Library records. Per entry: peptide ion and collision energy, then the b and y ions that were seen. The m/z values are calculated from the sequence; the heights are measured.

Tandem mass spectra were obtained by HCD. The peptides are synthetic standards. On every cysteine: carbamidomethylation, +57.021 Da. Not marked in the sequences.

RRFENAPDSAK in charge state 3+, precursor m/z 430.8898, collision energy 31
147.113 ... 1700 <y1>
218.150 ... 400 <y2>
259.134 ... 200 <y5 2+>
295.164 ... 400 <b4 2+>
305.182 ... 1000 <y3>
352.185 ... 600 <b5 2+>
387.704 ... 1100 <b6 2+>
420.209 ... 100 <y4>
436.230 ... 300 <b7 2+>
493.744 ... 10000 <b8 2+>
517.262 ... 500 <y5>
537.260 ... 3000 <b9 2+>
572.778 ... 900 <b10 2+>
703.363 ... 100 <b5>
774.401 ... 100 <b6>

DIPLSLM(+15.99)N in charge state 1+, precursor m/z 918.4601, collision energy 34
133.061 ... 400 <y1>
229.118 ... 1100 <b2>
280.096 ... 10000 <y2>
326.171 ... 2600 <b3>
393.180 ... 2500 <y3>
439.255 ... 500 <b4>
480.212 ... 1500 <y4>
526.287 ... 1100 <b5>
593.296 ... 300 <y5>
639.371 ... 200 <b6>
690.349 ... 7202 <y6>
786.407 ... 100 <b7>

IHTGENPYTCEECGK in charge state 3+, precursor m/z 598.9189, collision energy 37
147.113 ... 400 <y1>
204.134 ... 1100 <y2>
251.150 ... 3601 <b2>
326.656 ... 400 <b6 2+>
352.198 ... 1000 <b3>
364.165 ... 3501 <y3>
375.182 ... 400 <b7 2+>
391.644 ... 300 <y6 2+>
409.219 ... 200 <b4>
442.168 ... 100 <y7 2+>
493.208 ... 1801 <y4>
538.262 ... 1100 <b5>
572.226 ... 300 <y9 2+>
622.250 ... 1700 <y5>
652.305 ... 10000 <b6>
749.358 ... 200 <b7>
782.281 ... 2600 <y6>
883.328 ... 5298 <y7>
912.421 ... 200 <b8>
1046.392 ... 500 <y8>
1143.445 ... 100 <y9>

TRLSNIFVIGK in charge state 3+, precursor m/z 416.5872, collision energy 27
147.113 ... 800 <y1>
186.124 ... 500 <b3 2+>
204.134 ... 3701 <y2>
208.647 ... 100 <y4 2+>
258.156 ... 200 <b2>
282.181 ... 500 <y5 2+>
286.661 ... 200 <b5 2+>
317.218 ... 3701 <y3>
343.203 ... 200 <b6 2+>
371.240 ... 200 <b3>
416.287 ... 6802 <y4>
416.737 ... 200 <b7 2+>
458.272 ... 500 <b4>
563.355 ... 5298 <y5>
572.315 ... 10000 <b5>
676.439 ... 400 <y6>
685.399 ... 4399 <b6>
832.468 ... 600 <b7>
931.536 ... 100 <b8>

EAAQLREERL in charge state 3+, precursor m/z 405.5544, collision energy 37
132.102 ... 1746 <y1>
288.203 ... 2539 <y2>
351.698 ... 10000 <y5 2+>
408.240 ... 6030 <y6 2+>
417.246 ... 3333 <y3>
472.270 ... 2856 <y7 2+>
507.788 ... 7300 <y8 2+>
543.307 ... 1428 <y9 2+>
546.288 ... 3015 <y4>

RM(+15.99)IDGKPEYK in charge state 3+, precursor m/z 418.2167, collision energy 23
147.113 ... 900 <y1>
266.631 ... 100 <b4 2+>
268.639 ... 2200 <y4 2+>
304.144 ... 500 <b2>
310.176 ... 4500 <y2>
332.687 ... 100 <y5 2+>
359.189 ... 400 <b6 2+>
361.198 ... 8301 <y6 2+>
407.716 ... 200 <b7 2+>
417.228 ... 1100 <b3>
439.219 ... 200 <y3>
472.237 ... 3899 <b8 2+>
532.255 ... 7300 <b4>
536.271 ... 10000 <y4>
553.769 ... 1700 <b9 2+>
589.276 ... 2800 <b5>
717.371 ... 900 <b6>
721.388 ... 400 <y6>
836.415 ... 200 <y7>

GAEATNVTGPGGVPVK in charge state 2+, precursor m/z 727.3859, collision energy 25
129.066 ... 800 <b2>
147.113 ... 700 <y1>
246.181 ... 100 <y2>
258.108 ... 1400 <b3>
329.146 ... 1100 <b4>
343.234 ... 5801 <y3>
430.193 ... 1300 <b5>
442.302 ... 300 <y4>
499.324 ... 300 <y5>
544.236 ... 400 <b6>
556.345 ... 100 <y6>
563.317 ... 100 <y12 2+>
598.835 ... 300 <y13 2+>
643.305 ... 2300 <b7>
653.398 ... 2100 <y7>
663.357 ... 200 <y14 2+>
710.420 ... 4299 <y8>
744.352 ... 1000 <b8>
801.374 ... 500 <b9>
811.467 ... 10000 <y9>
910.536 ... 2500 <y10>
955.448 ... 100 <b11>
1012.469 ... 200 <b12>
1024.579 ... 3101 <y11>
1111.538 ... 1700 <b13>
1125.626 ... 2500 <y12>
1196.663 ... 700 <y13>
1307.659 ... 200 <b15>

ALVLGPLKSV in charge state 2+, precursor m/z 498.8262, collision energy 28
118.086 ... 300 <y1>
185.128 ... 8799 <b2>
205.118 ... 900 <y2>
272.179 ... 200 <y5 2+>
284.197 ... 7798 <b3>
300.689 ... 200 <y6 2+>
333.213 ... 1899 <y3>
357.231 ... 400 <y7 2+>
397.281 ... 800 <b4>
406.766 ... 700 <y8 2+>
446.297 ... 200 <y4>
454.302 ... 500 <b5>
543.350 ... 3201 <y5>
600.372 ... 10000 <y6>
664.439 ... 200 <b7>
713.456 ... 6699 <y7>
812.524 ... 3000 <y8>
879.566 ... 400 <b9>

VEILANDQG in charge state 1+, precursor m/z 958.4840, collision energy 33
204.098 ... 1400 <y2>
229.118 ... 10000 <b2>
319.125 ... 700 <y3>
342.202 ... 8101 <b3>
433.168 ... 800 <y4>
455.286 ... 1300 <b4>
504.205 ... 500 <y5>
526.324 ... 600 <b5>
617.289 ... 500 <y6>
755.393 ... 300 <b7>

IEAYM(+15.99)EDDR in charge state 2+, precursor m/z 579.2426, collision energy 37
175.119 ... 5220 <y1>
243.134 ... 10000 <b2>
290.146 ... 8696 <y2>
314.171 ... 2029 <b3>
341.129 ... 435 <y5 2+>
405.173 ... 2029 <y3>
422.661 ... 870 <y6 2+>
534.215 ... 3623 <y4>
681.251 ... 3914 <y5>
844.314 ... 1884 <y6>
915.351 ... 4204 <y7>
1044.394 ... 1594 <y8>

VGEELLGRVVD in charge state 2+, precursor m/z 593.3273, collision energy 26
134.045 ... 400 <y1>
157.097 ... 1400 <b2>
233.113 ... 1801 <y2>
286.140 ... 1899 <b3>
332.182 ... 200 <y3>
415.182 ... 2100 <b4>
427.740 ... 2900 <b8 2+>
477.274 ... 2900 <b9 2+>
488.283 ... 500 <y4>
515.282 ... 200 <y9 2+>
526.809 ... 1200 <b10 2+>
528.266 ... 2200 <b5>
543.793 ... 200 <y10 2+>
545.304 ... 10000 <y5>
641.350 ... 1300 <b6>
658.388 ... 8799 <y6>
771.472 ... 5298 <y7>
854.473 ... 1700 <b8>
900.515 ... 3501 <y8>
953.541 ... 4900 <b9>
1029.557 ... 700 <y9>
1052.610 ... 200 <b10>
1086.579 ... 3701 <y10>

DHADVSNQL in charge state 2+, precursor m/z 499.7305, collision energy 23
132.102 ... 3899 <y1>
253.093 ... 700 <b2>
260.160 ... 2300 <y2>
313.132 ... 1801 <b6 2+>
324.130 ... 300 <b3>
370.154 ... 6499 <b7 2+>
374.203 ... 800 <y3>
434.183 ... 7798 <b8 2+>
439.157 ... 1801 <b4>
461.235 ... 500 <y4>
538.226 ... 10000 <b5>
625.258 ... 7100 <b6>
739.301 ... 6802 <b7>
867.359 ... 8398 <b8>